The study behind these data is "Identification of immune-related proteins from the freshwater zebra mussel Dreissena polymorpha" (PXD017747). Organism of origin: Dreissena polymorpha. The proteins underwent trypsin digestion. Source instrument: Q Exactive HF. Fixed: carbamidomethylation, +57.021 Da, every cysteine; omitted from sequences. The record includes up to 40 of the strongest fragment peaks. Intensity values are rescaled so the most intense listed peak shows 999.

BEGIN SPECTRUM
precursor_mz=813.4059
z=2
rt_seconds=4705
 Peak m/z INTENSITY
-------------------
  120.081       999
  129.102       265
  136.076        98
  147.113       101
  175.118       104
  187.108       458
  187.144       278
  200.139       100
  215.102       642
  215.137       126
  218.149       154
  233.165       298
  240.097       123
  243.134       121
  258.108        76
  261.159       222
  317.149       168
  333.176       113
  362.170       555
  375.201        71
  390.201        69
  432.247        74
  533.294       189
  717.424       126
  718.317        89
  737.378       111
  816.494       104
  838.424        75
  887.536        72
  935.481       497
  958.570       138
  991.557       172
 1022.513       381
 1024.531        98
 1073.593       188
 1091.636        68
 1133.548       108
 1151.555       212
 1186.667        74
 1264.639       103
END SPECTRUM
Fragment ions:
imm F: 120.081
y1-H2O: 129.102
y1: 147.113
a2: 187.108
y2-H2O: 200.139
b2: 215.102
int(LE-CO): 215.137
y2: 218.149
int(FL-CO): 233.165
int(LE): 243.134
int(FL): 261.159
y3: 333.176
b3: 362.170
int(FLE): 390.201
y4: 432.247
y5: 533.294
y7: 737.378
y8: 838.424
y9: 935.481
y10: 1022.513
y11-H2O: 1133.548
y11: 1151.555
y12: 1264.639
Peptide call: DVFLESPTGFTVDAK
ID confidence: 0.99
Competing matches: none
Modified residues: none
Calculated monoisotopic mass: 1624.7985 Da
Bond coverage: 12 of 14
From protein: Uncharacterized protein (DPMN_118122, A0A9D4JN80)
Position in protein: 2498-2512
Species: Dreissena polymorpha
Measured neutral mass: 1624.797 Da
Residues whose order the peaks leave open: D1-V2, G9-F10